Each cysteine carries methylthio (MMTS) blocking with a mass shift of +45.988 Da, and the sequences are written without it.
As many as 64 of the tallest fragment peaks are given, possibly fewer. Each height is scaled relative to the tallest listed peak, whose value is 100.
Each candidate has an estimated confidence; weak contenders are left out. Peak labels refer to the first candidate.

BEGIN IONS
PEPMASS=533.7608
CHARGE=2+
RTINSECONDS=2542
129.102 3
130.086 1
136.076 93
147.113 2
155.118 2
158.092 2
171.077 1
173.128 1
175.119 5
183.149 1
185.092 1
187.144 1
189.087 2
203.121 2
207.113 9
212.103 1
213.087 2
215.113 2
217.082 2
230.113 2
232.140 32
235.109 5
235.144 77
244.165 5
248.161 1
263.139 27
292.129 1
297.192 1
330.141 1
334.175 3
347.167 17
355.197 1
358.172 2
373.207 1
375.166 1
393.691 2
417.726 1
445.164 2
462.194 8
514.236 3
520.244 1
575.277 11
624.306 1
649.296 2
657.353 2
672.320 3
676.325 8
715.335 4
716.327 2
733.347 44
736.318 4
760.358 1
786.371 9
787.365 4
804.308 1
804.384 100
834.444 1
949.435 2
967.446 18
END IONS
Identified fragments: 804.384 y8; 136.076 imm Y; 235.144 a2; 733.347 y7; 232.140 y2; 263.139 b2; 967.446 y9; 347.167 y3; 575.277 y5; 786.371 y8-H2O; 207.113 internal YA-CO; 462.194 y4; 676.325 y6; 235.109 internal YA; 175.119 y1; 715.335 y7-H2O; 334.175 b3; 358.172 y7-H2O^2; 393.691 y8-H2O^2; 215.113 y2-NH3; 230.113 internal AGT; 716.327 y7-NH3; 445.164 y4-NH3; 158.092 y1-NH3; 949.435 y9-H2O; 330.141 y3-NH3; 292.129 internal YAG; 212.103 internal AGT-H2O
Putative peptide: VYAGTLDDGR
Conf.: 0.99
Modifications: none
Precursor error: -1.9 ppm
Matched intensity: 89%
Bond coverage: 9 of 9
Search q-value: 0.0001
Precursor neutral mass: 1065.507 Da
Stretches of unproven order: none

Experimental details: The sample was taken from Marchantia polymorpha. For digestion, trypsin was used. Fragmentation: HCD; instrument: Orbitrap Exploris 480.